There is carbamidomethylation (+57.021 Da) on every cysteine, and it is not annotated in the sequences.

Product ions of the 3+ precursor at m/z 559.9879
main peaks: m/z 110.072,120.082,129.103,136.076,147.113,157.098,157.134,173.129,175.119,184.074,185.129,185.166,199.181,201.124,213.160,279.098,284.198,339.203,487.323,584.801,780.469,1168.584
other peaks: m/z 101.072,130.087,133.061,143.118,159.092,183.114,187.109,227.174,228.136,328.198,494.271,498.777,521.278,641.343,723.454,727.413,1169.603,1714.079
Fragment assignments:
147.113,y1 +K
487.323,y5
723.454,y7 +HV
780.469,y8 +G
498.777,y10++ +SE
1168.584,y12 +GD
584.801,y12++
641.343,y13++ +I
185.129,b2 +AI
284.198,b3 +V
129.103,y1-H2O
130.087,y1-NH3
157.134,a2
228.136,int. GLG
110.072,imm(H)
ID: AIVIIGDSEGHVGLGIK
ID confidence: high, 99%
Chemical formula: C75H128N20O23
Monoisotopic mass: 1676.9461 Da
Precursor mass error: -2.5 ppm
Residues the ladder does not order: A1-I2, G6-D7, S8-E9, H11-V12, G13-I16

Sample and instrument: The specimen is from Neurospora crassa. Conditions of this sample: strain: FGSC 2489; genotype: wild type; medium: Vogel's salts, pre-grown on 2% sucrose; treatment: D-xylose; dose: 2 mM; time: 2 minute. The peptides come from proteins digested with trypsin. Spectra were acquired on Q Exactive.